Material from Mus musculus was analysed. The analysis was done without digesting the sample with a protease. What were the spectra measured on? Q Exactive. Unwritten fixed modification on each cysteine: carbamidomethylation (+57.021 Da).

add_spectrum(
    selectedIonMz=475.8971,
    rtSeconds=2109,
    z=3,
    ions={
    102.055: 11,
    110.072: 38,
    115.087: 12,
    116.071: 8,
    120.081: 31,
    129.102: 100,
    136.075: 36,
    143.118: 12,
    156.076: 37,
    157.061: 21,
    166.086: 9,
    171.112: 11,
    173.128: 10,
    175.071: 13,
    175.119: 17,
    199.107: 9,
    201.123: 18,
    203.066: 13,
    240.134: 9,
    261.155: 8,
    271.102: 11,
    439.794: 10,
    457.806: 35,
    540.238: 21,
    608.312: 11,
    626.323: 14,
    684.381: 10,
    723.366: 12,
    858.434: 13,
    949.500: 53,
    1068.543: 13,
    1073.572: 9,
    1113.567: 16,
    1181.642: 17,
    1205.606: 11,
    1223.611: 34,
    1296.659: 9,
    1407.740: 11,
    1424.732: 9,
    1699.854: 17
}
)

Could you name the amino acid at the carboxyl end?
Histidine, i.e. H.

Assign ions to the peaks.
* 156.08 = y1
* 271.10 = y2
* 540.24 = y5
* 1223.61 = y11
* 203.07 = b2
* 626.32 = b6
* 1205.61 = y11-H2O
* 608.31 = b6-H2O
* 175.07 = a2
* 110.07 = immonium H
* 136.08 = immonium Y

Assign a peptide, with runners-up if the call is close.
SDGLRPPYPTADH [0.99]